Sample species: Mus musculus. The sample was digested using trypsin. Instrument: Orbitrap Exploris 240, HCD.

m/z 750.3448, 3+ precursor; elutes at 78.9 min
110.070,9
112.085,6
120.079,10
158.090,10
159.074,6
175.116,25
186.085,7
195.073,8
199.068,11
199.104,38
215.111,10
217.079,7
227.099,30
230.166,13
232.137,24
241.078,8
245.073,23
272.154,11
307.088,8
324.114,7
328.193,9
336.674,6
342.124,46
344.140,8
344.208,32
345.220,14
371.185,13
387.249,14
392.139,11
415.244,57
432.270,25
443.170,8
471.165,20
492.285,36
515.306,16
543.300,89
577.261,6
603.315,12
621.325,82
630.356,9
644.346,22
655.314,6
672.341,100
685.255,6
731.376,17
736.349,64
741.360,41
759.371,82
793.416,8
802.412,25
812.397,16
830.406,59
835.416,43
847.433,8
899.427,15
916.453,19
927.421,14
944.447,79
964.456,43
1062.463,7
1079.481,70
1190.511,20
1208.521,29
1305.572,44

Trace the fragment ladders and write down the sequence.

The precursor is at m/z 750.3448, its charge is 3+, and its neutral mass is 2248.013 Da.

y ions read from the C-terminal end; the starting point is water plus a proton (19.018):
y1 175.116: +156.098 = R
y2 232.137: +57.021 = G
y3 345.220: +113.083 = L/I
y4 492.285: +147.065 = F
y5 621.325: +129.040 = E
y6 736.349: +115.024 = D
y7 835.416: +99.067 = V
y8 964.456: +129.040 = E
y9 1079.481: +115.025 = D
y10 1208.521: +129.040 = E
y11 1305.572: +97.051 = P
Intact peptide (MH+) less the final y ion: 943.45 = residues left unassigned

Start at 1.007 (a proton) and follow the b series from the N-terminus:
b1 344.208: +343.201 = N with the terminal +229.16
b2 415.244: +71.036 = A
b3 543.300: +128.056 = Q
b4 672.341: +129.041 = E
b5 759.371: +87.030 = S
b6 830.406: +71.035 = A
b7 944.447: +114.041 = N

The matching sequence is [TMT6plex]-NAQESANPEDEVDEFLGR, which has a calculated mass of 2248.045 Da. The mass differences alone cannot distinguish L from I.

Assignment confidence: 0.99
Peak identities: 112.085 [immonium R-NH3] | 120.079 [immonium F] | 158.090 [y1-NH3] | 159.074 [internal SA] | 175.116 [y1] | 186.085 [internal AN] | 199.068 [internal ES-H2O] | 199.104 [internal PE-CO] | 215.111 [y2-NH3] | 217.079 [internal ES] | 227.099 [internal PE] | 230.166 [intact tag] | 232.137 [y2] | 245.073 [internal ED] | 324.114 [internal PED-H2O] | 328.193 [y3-NH3] | 342.124 [internal PED] | 344.140 [internal DEV] | 344.208 [b1] | 345.220 [y3] | 387.249 [a2] | 392.139 [internal DEF] | 415.244 [b2] | 471.165 [internal PEDE] | 492.285 [y4] | 515.306 [a3] | 543.300 [b3] | 603.315 [y5-H2O] | 621.325 [y5] | 644.346 [a4] | 655.314 [b4-NH3] | 672.341 [b4] | 685.255 [internal PEDEVD] | 731.376 [a5] | 736.349 [y6] | 741.360 [b5-H2O] | 759.371 [b5] | 802.412 [a6] | 812.397 [b6-H2O] | 830.406 [b6] | 835.416 [y7] | 916.453 [a7] | 927.421 [b7-NH3] | 944.447 [b7] | 964.456 [y8] | 1062.463 [y9-NH3] | 1079.481 [y9] | 1190.511 [y10-H2O] | 1208.521 [y10] | 1305.572 [y11]